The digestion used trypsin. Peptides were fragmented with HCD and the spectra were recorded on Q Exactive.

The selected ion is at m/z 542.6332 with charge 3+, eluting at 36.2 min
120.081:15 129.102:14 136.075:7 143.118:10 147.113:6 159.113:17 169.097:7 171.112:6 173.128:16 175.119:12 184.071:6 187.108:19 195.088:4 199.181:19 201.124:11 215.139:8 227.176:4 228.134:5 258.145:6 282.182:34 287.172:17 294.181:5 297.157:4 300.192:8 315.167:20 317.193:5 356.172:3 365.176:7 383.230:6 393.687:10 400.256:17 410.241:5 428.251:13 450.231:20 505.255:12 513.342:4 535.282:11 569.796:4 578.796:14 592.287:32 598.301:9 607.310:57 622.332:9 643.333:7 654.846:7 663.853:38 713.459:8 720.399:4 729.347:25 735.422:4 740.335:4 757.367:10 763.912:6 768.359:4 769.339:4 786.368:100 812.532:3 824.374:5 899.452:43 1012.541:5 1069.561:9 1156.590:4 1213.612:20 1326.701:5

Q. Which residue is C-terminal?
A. The residue is arginine (R).

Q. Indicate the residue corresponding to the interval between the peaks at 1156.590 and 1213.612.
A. The two peaks differ by 57.022; this matches glycine (G), residue mass 57.021.

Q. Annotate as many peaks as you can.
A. 786.368 = y8, 607.310 = y13²⁺, 899.452 = y9, 663.853 = y14²⁺, 282.182 = b3-H2O, 592.287 = y6, 729.347 = y7, 450.231 = y9²⁺, 1213.612 = y13, 315.167 = IGSG internal, 199.181 = II-CO internal, 187.108 = b2, 159.113 = a2, 173.128 = SI-CO internal, 578.796 = y12²⁺, 505.255 = y5, 175.119 = y1, 201.124 = SI internal, 535.282 = y11²⁺, 143.118 = IG-CO internal, 393.687 = y8²⁺, 1069.561 = y11, 598.301 = y13-H2O²⁺, 300.192 = b3, 365.176 = y7²⁺, 169.097 = b2-H2O, 654.846 = y14-H2O²⁺, 763.912 = y16²⁺, 171.112 = IG internal, 258.145 = IGS internal, 317.193 = y3, 1012.541 = y10, 1326.701 = y14, 769.339 = y8-NH3, 195.088 = GH internal, 1156.590 = y12, 720.399 = y15²⁺, 227.176 = II internal, 768.359 = y8-H2O, 569.796 = y12-H2O²⁺, 356.172 = y7-H2O²⁺

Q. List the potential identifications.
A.
  VSIIGSGLIGHSGMAAR 99%